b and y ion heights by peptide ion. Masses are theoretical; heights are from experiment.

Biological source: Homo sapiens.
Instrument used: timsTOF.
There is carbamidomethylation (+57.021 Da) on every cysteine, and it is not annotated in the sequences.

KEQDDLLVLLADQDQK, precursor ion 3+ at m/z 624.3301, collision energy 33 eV
(258.1448 39) <b2> | (390.1983 77) <y3> | (409.2061 100) <y7^2+> | (421.7163 63) <b7^2+> | (501.2303 60) <b4> | (518.2569 65) <y4> | (616.2573 53) <b5> | (633.2839 67) <y5>
(704.3210 75) <y6> | (729.3414 85) <b6> | (817.4050 25) <y7> | (842.4254 72) <b7> | (930.4891 82) <y8> | (941.4938 68) <b8> | (1029.5575 22) <y9> | (1054.5779 34) <b9>

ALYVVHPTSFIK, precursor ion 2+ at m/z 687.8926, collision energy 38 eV
(348.1918 58) <b3> | (447.2602 14) <b4> | (595.3450 100) <y5> | (692.3978 39) <y6> | (829.4567 69) <y7> | (881.4880 88) <b8> | (928.5251 45) <y8> | (1115.5884 28) <b10>
(1190.6569 56) <y10>

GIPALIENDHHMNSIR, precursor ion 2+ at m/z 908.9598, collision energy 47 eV
(339.2027 43) <b4> | (375.2350 25) <y3> | (452.2867 55) <b5> | (489.2780 62) <y4> | (565.3708 45) <b6> | (757.3774 100) <y6> | (894.4363 46) <y7> | (1009.4632 55) <y8>
(1060.5422 32) <b10> | (1123.5061 61) <y9> | (1252.5487 51) <y10>

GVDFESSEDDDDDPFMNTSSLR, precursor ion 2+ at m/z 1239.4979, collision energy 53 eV
(272.1241 100) <b3> | (375.2350 55) <y3> | (462.2671 45) <y4> | (548.2351 70) <b5> | (563.3148 78) <y5> | (677.3577 18) <y6> | (808.3982 58) <y7> | (851.3417 61) <b8>
(1052.5193 25) <y9> | (1081.3956 77) <b10> | (1426.4764 32) <b13>

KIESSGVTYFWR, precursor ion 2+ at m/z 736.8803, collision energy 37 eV
(371.2289 35) <b3> | (458.2609 100) <b4> | (508.2667 35) <y3> | (545.2930 45) <b5> | (671.3300 25) <y4> | (772.3777 62) <y5> | (802.4305 23) <b8> | (871.4461 12) <y6>
(928.4676 46) <y7> | (965.4938 35) <b9> | (1015.4996 29) <y8> | (1102.5316 34) <y9> | (1112.5623 39) <b10> | (1231.5742 31) <y10> | (1344.6583 40) <y11>